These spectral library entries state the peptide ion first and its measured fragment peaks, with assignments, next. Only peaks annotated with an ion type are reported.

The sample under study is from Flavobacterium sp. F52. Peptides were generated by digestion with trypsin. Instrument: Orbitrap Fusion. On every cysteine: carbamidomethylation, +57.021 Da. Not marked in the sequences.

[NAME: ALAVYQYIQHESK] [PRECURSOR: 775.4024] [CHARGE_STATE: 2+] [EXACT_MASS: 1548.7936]
m/z,Height,label
482.231,25,y(4)-H2O
500.246,94,y(4)
508.243,80,y(8)-NH3(2+)
518.300,29,b(5)
628.305,74,y(5)
629.327,51,b(6)-NH3
649.823,25,b(11)-H2O(2+)
683.341,75,y(11)(2+)
683.843,100,y(11)(2+) M+1
739.883,41,y(12)(2+)
741.388,42,y(6)
904.450,98,y(7)
1032.503,64,y(8)
1195.570,44,y(9)
Match confidence: 0.99

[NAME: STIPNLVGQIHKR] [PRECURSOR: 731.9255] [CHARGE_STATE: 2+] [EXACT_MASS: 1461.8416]
m/z,Height,label
284.160,4,b(3)-H2O
325.187,2,internal IPN
424.255,3,internal PNLV
440.269,3,y(3)
475.798,3,y(8)(2+)
572.834,7,y(10)-NH3(2+)
581.343,100,y(10)(2+)
608.338,2,b(6)-H2O
626.351,3,b(6)
637.887,10,y(11)(2+)
681.414,2,y(5)
723.419,2,parent-NH3(2+)
723.915,3,parent-NH3(2+) M+1
738.433,36,y(6)
837.504,21,y(7)
910.494,2,b(9)
950.583,3,y(8)
1064.630,3,y(9)
1161.681,21,y(10)
Match confidence: 0.99

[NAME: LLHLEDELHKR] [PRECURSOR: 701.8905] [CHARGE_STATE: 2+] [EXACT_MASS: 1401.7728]
m/z,Height,label
251.149,2,internal LH
303.212,5,y(2)
364.234,21,b(3)
423.242,1,y(3)-NH3
440.268,4,y(3)
477.319,6,b(4)
553.355,7,y(4)
579.801,3,y(9)-H2O(2+)
588.806,100,y(9)(2+)
606.356,2,b(5)
636.841,3,y(10)-NH3(2+)
645.348,26,y(10)(2+)
682.398,16,y(5)
692.884,8,parent-H2O(2+)
693.376,7,parent-NH3(2+)
721.384,4,b(6)
797.423,10,y(6)
850.435,3,b(7)
909.438,3,y(7)-NH3
926.465,27,y(7)
963.515,1,b(8)
1022.532,2,y(8)-NH3
1039.550,24,y(8)
Match confidence: 0.99